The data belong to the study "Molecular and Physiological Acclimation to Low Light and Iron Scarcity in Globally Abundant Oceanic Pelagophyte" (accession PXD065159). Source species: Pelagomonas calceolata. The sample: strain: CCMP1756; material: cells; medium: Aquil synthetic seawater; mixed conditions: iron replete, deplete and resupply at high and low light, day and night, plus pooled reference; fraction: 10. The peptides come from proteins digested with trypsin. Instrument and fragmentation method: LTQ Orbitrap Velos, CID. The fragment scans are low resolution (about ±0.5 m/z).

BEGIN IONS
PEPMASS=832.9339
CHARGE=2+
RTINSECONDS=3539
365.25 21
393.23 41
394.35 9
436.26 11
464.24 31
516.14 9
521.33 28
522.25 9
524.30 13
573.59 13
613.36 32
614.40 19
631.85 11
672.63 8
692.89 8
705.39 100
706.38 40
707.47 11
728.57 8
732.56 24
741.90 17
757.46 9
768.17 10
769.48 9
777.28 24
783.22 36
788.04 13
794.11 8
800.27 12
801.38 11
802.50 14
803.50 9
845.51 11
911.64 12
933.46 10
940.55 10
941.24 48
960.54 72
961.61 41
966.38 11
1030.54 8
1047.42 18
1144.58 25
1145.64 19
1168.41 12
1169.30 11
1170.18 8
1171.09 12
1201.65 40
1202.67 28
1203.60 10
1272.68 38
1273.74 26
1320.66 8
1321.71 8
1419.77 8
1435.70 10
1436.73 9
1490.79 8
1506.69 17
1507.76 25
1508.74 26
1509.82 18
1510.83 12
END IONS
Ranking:
  (tmt)-YAGPNLDSMAAVAR [confident]
Chemical formula: C69[13C]4H118N19[15N]O22S
Precursor error: -1.3 ppm
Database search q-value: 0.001
Protein match: PCI domain-containing protein (PCAL00307_LOCUS14682, A0A7S4A0C2)
Protein positions: 303-316
Observed mass: 1663.853 Da
Order taken from the database: S8-A11
Marked peaks:
  705.39 y7+
  933.46 y9+
  524.30 y10++
  1144.58 y11+
  1201.65 y12+
  1272.68 y13+
  393.23 b1+
  464.24 b2+
  521.33 b3+
  845.51 b6+
  960.54 b7+
  1320.66 b11+
  1419.77 b12+
  1490.79 b13+
  365.25 a1+
  436.26 a2+
  1030.54 b8-NH3+ or y10-NH3+
  1047.42 y10+ or b8+
  394.35 b1+ 13C
  522.25 b3+ 13C
  706.38 y7+ 13C
  961.61 b7+ 13C
  1145.64 y11+ 13C
  1202.67 y12+ 13C
  1273.74 y13+ 13C
  1321.71 b11+ 13C